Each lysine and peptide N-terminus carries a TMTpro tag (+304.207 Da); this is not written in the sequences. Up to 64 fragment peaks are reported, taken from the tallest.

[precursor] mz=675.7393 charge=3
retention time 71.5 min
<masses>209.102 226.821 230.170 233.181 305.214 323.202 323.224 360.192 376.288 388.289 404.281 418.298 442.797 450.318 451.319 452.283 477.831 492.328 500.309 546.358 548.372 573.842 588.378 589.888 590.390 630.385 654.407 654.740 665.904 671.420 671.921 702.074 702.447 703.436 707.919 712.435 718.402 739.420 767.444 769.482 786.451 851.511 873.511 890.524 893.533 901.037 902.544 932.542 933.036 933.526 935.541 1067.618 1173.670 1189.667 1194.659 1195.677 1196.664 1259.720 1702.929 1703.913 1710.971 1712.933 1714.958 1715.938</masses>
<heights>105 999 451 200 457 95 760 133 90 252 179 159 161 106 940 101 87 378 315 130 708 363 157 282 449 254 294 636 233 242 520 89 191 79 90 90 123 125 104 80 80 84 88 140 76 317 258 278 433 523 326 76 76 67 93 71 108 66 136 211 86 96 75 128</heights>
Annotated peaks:
- intact tag, 305.214
- b2^2+, 442.797
- y1, 451.319
- b1, 452.283
- b3^2+, 500.309
- y2, 548.372
- b4^2+, 573.842
- b5^2+, 630.385
- p-CH4SO^3+, 654.407
- p-CH4SO^3+ 13C, 654.740
- b6^2+, 665.904
- y4-CH4SO, 702.447
- b7^2+, 739.420
Putative peptide: FKDFIAM[Oxidation]PK, very high, 99%
Molecular formula: C77[13C]21H156N14[15N]6O22S
Calculated monoisotopic mass: 2024.1950 Da
Mass error: +0.5 ppm
Intensity explained: 32%
From protein: GTP pyrophosphokinase (Bd1570, Q6MMQ6)
Protein positions: 305-313
Species: Bdellovibrio bacteriovorus
Neutral mass: 2024.196 Da
Order not fixed by the main ion series: none

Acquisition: Organism of origin: Bdellovibrio bacteriovorus HD100. Recorded for this sample: strain: HD100 and K-12 MG1655; material: cell pellet; genotype: wild type; medium: Ca/HEPES buffer. The digestion used trypsin. Acquisition instrument: Orbitrap Fusion Lumos.